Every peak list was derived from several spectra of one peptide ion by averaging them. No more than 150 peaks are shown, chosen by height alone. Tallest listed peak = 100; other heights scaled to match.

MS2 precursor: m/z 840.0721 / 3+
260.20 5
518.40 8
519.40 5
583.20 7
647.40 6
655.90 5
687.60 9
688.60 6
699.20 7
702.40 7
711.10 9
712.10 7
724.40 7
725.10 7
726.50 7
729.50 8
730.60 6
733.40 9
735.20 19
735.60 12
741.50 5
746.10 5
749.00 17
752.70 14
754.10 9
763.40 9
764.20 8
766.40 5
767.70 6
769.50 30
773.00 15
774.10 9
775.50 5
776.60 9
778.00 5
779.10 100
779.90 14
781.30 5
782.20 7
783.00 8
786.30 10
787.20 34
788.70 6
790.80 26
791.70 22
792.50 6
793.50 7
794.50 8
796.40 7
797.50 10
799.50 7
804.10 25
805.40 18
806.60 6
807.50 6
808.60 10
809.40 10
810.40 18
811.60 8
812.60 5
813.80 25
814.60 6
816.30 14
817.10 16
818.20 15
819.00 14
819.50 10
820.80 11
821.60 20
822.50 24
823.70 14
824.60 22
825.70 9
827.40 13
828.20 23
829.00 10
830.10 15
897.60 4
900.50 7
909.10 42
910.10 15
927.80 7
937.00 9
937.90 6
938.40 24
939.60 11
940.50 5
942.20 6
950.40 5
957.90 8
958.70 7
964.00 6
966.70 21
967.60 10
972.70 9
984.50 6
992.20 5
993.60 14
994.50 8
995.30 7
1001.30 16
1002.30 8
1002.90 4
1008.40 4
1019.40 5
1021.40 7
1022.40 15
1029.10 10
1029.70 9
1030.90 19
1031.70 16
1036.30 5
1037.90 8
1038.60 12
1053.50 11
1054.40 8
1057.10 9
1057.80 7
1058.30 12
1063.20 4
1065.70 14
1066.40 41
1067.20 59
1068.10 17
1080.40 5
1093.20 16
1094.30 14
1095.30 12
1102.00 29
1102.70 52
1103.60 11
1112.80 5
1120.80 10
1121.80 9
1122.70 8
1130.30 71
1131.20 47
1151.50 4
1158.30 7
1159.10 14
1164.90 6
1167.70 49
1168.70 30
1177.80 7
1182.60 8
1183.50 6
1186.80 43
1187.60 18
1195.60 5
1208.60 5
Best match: ALMAAEDKYSQKEDKYEEEIK - confident, 99%
Monoisotopic mass: 2517.1945 Da
Explained intensity: 32%
Backbone bonds with an ion: 17 of 20
Ion assignments: y(2) (260.20); y(4) (518.40); y(6) (810.40); y(7) (938.40); y(8) (1053.50); y(9) (1182.60); y(10)++ (655.90); y(12)++ (763.40); y(14)++ (909.10); y(15)++ (966.70); y(16)++ (1030.90); y(17)++ (1066.40); y(18)++ (1102.00); y(19)++ (1167.70); y(19)+++ (779.10); b(7) (702.40); b(9) (993.60); b(10) (1080.40); b(11) (1208.60); b(13)++ (733.40); b(14)++ (790.80); b(17)++ (1001.30); b(18)++ (1065.70); b(19)++ (1130.30); b(20)++ (1186.80); y(6) isotope (811.60); y(7) isotope (939.60); b(9) isotope (994.50); y(8) isotope (1054.40); y(9) isotope (1183.50)

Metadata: Taxon: Rattus norvegicus. For these spectra the fragmentation method was CID. Fragment masses are of low resolution, good to about 0.5 m/z.